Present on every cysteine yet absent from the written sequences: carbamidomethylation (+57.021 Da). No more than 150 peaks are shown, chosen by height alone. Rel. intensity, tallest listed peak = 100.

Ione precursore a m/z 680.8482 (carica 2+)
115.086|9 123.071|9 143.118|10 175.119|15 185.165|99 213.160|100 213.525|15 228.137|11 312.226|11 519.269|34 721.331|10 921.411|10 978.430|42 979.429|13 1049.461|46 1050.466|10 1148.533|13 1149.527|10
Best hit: LVVAGAESDACIR
Posterior probability: 0.99
Chemical formula: C56H97N17O20S; Mass error: +0.1 ppm; Share of listed intensity explained: 89%; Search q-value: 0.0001; Residues whose order the peaks leave open: L1-V2, A6-E7, S8-D9, A10-I12
Peak annotations:
175.119: y1
185.165: a2
213.160: b2
312.226: b3
519.269: y4
721.331: y6
921.411: y8
978.430: y9
979.429: y9 iso1
1049.461: y10
1050.466: y10 iso1
1148.533: y11
1149.527: y11 iso1

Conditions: Source organism: Microbacterium sp. LEw-1055. Conditions of this sample: strain: Viu22. Digestion was done with trypsin. Instrument used: Q Exactive HF.